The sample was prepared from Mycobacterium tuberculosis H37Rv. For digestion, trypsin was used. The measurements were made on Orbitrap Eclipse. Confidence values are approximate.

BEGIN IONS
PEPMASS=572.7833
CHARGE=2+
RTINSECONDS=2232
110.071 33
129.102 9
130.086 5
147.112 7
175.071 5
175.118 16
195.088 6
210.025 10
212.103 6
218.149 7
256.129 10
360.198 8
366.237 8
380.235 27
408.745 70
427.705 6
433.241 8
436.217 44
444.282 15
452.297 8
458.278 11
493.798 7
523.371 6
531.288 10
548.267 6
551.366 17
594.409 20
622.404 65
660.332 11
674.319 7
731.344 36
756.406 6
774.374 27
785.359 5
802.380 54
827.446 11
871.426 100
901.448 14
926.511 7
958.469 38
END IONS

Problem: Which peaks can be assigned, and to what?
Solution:
175.07  b2
175.12  y1
256.13  b3-18
427.71  y7-17^2
436.22  y7^2
531.29  y4
660.33  y5
774.37  y6
871.43  y7

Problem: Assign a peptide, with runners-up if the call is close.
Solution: SSVPNENIER
Confidence in the match: confident
Likely also present: RVPVVAHGVAGGAGEGQR/3 at m/z 572.98, with y3 360.20, b4 452.30, b5 551.37, b6 622.40, y7 674.32, y8 731.34, y9 802.38, y10 901.45, y11 958.47